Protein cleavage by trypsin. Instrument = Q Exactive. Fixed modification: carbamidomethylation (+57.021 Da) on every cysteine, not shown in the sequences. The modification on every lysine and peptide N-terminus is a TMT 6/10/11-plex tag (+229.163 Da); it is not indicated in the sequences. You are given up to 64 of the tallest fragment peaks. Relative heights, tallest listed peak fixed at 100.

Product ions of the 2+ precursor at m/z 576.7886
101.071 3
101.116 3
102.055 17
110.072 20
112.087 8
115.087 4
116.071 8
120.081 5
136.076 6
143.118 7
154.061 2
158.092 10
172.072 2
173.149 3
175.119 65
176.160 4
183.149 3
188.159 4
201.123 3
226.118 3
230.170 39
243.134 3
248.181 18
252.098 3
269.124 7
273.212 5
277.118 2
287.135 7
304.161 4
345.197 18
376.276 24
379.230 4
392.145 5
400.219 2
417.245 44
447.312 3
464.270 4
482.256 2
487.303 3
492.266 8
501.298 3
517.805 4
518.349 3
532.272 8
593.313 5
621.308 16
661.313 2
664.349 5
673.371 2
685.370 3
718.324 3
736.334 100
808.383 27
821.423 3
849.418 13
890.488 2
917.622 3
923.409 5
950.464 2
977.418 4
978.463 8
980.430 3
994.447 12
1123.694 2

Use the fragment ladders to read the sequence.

Taking the precursor at m/z 576.7886 with its charge of 2+, we get a neutral mass of 1151.563 Da.

From the C-terminus, the y series, with water plus one proton (19.018) as its origin:
y1 175.119: +156.101 = R
y2 304.161: +129.042 = E
y3 417.245: +113.084 = L/I
y4 532.272: +115.027 = D
y5 661.313: +129.041 = E
y6 808.383: +147.070 = F
The gap from the last y ion to the whole peptide (MH+) is 344.19, which corresponds to D with the terminal +229.16

b fragments, read from the N-terminus, starting with one proton (1.007):
b1 345.197: +344.190 = D with the terminal +229.16
b2 492.266: +147.069 = F
b3 621.308: +129.042 = E
b4 736.334: +115.026 = D
b5 849.418: +113.084 = L/I
b6 978.463: +129.045 = E
From the last b ion to the whole peptide (MH+, less water): 156.10 = R

The peptide that matches is DFEDIER, with a calculated mass of 1151.566 Da. Caveat: nothing in these steps tells L from I.

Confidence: secure
Annotated peaks: y1 (175.119), y2 (304.161), y3 (417.245), y4 (532.272), y5 (661.313), y6 (808.383), b1 (345.197), b2 (492.266), b3 (621.308), b4 (736.334), b5 (849.418), b6 (978.463), y1-NH3 (158.092), y2-NH3 (287.135), y3-NH3 (400.219), b4-H2O (718.324), a2 (464.270), a3 (593.313), a5 (821.423), a6 (950.464), IE internal (243.134), FE internal (277.118), FED internal (392.145), imm(E) (102.055), imm(R-NH3) (112.087), imm(F) (120.081), cleaved tag (230.170)